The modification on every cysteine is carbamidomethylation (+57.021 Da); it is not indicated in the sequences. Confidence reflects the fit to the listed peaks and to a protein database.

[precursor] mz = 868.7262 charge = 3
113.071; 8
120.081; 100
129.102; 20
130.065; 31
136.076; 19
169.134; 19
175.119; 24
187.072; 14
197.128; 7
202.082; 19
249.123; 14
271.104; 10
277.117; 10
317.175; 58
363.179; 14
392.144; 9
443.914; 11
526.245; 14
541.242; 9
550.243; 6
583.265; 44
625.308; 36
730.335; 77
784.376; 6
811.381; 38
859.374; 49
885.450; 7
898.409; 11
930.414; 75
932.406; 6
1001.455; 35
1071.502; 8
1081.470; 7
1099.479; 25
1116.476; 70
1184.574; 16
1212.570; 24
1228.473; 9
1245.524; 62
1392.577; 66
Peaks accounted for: 120.081 = Imm-F; 730.335 = y6+; 930.414 = y8+; 1116.476 = y10+; 1392.577 = y12+; 1245.524 = y11+; 859.374 = y7+; 583.265 = y5+; 811.381 = b8+; 625.308 = b7+; 1001.455 = y9+; 1099.479 = b11+; 1212.570 = b12+; 175.119 = y1+; 136.076 = Imm-Y; 202.082 = internal-SN; 1184.574 = a12+; 249.123 = internal-FE-CO; 363.179 = y3+; 187.072 = b2+; 526.245 = y4+; 898.409 = b9+; 277.117 = internal-FE; 1228.473 = y11-NH3+; 541.242 = b11-H2O++; 392.144 = internal-FED; 1071.502 = a11+; 1081.470 = b11-H2O+; 550.243 = b11++
Hits:
#1 ADGRGPAWSNSLFEDAAEFGYGMR	very high
Formula: C114H162N32O37S; Theoretical neutral mass: 2603.1499 Da; Error: +2.6 ppm; Share of listed intensity explained: 83%; Bonds covered: 16 of 23; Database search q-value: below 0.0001; Order not shown by the fragments: A1-D2, G3-A7, N10-S11, G22-M23

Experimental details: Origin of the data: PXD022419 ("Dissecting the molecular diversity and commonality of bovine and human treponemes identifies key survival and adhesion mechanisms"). Sample conditions: material: cell pellet. Proteolysis: trypsin. Instrument for these spectra: Q Exactive.